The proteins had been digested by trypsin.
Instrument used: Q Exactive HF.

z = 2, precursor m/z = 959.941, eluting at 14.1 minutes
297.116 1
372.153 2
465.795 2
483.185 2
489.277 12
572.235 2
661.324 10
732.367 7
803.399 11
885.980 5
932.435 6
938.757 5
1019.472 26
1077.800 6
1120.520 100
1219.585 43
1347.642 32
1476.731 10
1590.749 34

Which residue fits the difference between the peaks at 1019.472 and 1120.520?
The residue matching the gap of 101.048 is threonine (T), residue mass 101.048.

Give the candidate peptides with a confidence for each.
AEQGGEQVTSEAAGDSGLGR - near certain

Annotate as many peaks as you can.
372.15 -> int. EQGG | 489.28 -> y5+ | 572.24 -> b6+ | 661.32 -> y7+ | 732.37 -> y8+ | 803.40 -> y9+ | 932.44 -> y10+ | 1019.47 -> y11+ | 1120.52 -> y12+ | 1219.59 -> y13+ | 1347.64 -> y14+ | 1590.75 -> y17+